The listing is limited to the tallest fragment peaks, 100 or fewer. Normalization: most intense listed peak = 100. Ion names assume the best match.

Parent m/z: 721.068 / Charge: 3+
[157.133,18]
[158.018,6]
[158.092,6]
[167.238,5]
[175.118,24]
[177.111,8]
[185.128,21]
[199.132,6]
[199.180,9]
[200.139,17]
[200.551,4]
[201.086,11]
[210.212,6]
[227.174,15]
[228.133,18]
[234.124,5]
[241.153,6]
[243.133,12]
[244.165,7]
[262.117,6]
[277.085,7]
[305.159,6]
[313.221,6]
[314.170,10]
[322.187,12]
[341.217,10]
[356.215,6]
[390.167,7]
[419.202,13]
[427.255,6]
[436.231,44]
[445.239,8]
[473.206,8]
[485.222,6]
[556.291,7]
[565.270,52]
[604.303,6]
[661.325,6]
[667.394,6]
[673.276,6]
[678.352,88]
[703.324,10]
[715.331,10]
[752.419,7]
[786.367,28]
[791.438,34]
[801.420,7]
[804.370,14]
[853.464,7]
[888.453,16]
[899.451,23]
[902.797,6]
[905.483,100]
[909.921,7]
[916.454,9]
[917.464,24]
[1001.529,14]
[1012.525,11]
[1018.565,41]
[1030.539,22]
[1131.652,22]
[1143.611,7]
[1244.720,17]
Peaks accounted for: 157.133 [a2], 158.092 [y1-NH3], 175.118 [y1], 185.128 [b2], 199.180 [internal IL-CO], 200.139 [internal IN-CO], 201.086 [internal AE], 227.174 [internal IL], 228.133 [internal IN], 234.124 [internal NF-CO], 243.133 [internal EL], 262.117 [internal NF], 277.085 [internal EM[Oxidation]], 305.159 [y2-NH3], 314.170 [b3], 322.187 [y2], 341.217 [internal LIN], 356.215 [internal LLE], 390.167 [internal LEM[Oxidation]], 419.202 [y3-NH3], 427.255 [b4], 436.231 [y3], 556.291 [b5], 565.270 [y4], 661.325 [y5-NH3], 678.352 [y5], 703.324 [b6], 786.367 [b7-H2O], 791.438 [y6], 804.370 [b7], 853.464 [b8-CH4SO], 888.453 [y7-NH3], 899.451 [b8-H2O], 905.483 [y7], 917.464 [b8], 1001.529 [y8-NH3], 1012.525 [b9-H2O], 1018.565 [y8], 1030.539 [b9], 1131.652 [y9], 1143.611 [b10], 1244.720 [y10]
First choice: IAELEM[Oxidation]TILLINLLENFR
Probability: 0.99
Modifications: oxidation on M6 | Calculated mass: 2160.1864 Da | Matched intensity: 86% | Source protein: Cholesterol side-chain cleavage enzyme, mitochondrial (Cyp11a1, Q9QZ82) | Location: 463-480 | Taxon: Mus musculus | Neutral mass: 2160.182 Da

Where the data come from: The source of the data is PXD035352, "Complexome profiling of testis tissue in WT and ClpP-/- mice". Taxon: Mus musculus. The study asks how loss of the mitochondrial matrix peptidase CLPP (model of Perrault syndrome) affects assembly and stability of mitochondrial protein complexes. Mitochondria from testis of one wild-type and one ClpP-/- mouse (8 weeks) were separated by blue native gel electrophoresis, and each lane was cut into fractions analysed by LC-MS/MS (complexome profiling). Sample conditions: run type: fraction series; material: testis mitochondria; genotype: ClpP knockout; extract: digitonin-solubilised mitochondrial complexes, blue native gel slice. The digest was prepared with trypsin. These are HCD spectra acquired on Q Exactive.